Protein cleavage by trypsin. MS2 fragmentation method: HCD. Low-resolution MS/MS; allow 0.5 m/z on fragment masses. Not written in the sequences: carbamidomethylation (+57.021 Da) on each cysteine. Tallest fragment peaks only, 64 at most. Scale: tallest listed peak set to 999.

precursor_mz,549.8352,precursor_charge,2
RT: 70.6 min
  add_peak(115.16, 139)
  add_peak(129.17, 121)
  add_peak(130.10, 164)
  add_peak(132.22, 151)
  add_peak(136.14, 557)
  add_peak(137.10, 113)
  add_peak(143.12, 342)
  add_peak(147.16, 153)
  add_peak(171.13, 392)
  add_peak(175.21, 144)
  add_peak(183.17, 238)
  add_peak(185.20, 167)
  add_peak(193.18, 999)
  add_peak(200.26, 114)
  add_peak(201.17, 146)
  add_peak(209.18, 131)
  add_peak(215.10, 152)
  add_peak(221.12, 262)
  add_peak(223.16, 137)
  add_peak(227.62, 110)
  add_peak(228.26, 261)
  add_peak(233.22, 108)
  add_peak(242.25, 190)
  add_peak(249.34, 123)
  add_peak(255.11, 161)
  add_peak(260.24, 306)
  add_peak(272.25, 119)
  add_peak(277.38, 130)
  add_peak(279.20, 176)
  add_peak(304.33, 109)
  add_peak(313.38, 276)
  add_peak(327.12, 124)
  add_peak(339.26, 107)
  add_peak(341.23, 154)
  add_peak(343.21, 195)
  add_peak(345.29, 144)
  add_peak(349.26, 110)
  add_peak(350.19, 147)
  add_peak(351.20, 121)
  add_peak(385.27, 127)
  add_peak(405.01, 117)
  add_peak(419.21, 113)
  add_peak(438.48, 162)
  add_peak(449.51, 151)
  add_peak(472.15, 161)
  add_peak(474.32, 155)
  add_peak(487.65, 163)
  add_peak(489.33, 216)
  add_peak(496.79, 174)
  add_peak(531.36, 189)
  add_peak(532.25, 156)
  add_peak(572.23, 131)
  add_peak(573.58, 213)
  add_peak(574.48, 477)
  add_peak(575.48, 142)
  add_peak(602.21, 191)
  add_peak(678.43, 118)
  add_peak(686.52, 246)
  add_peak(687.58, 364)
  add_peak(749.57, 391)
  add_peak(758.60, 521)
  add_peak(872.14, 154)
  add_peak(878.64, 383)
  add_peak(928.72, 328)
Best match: AVGLALSAAGLR (confidence 99%)
Modified residues: none | Formula: C48H87N15O14 | Calculated mass: 1097.6557 Da | Error: +0.1 ppm | Intensity explained: 27% | Cleavages seen: 7 of 11 | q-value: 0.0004 | Protein match: 3'-phosphate/5'-hydroxy nucleic acid ligase (DR_0430, Q9RX85) | Protein positions: 15-26
Fragment annotation:
| m/z | ion |
|---|---|
| 175.21 | y1+ +R |
| 345.29 | y3+ +GL |
| 574.48 | y6+ +SAA |
| 687.58 | y7+ +L |
| 758.60 | y8+ +A |
| 928.72 | y10+ +GL |
| 171.13 | b2+ +AV |
| 228.26 | b3+ +G |
| 341.23 | b4+ +L |
| 143.12 | a2+ |
| 200.26 | a3+ |
| 313.38 | a4+ |
| 575.48 | y6+ M+1 |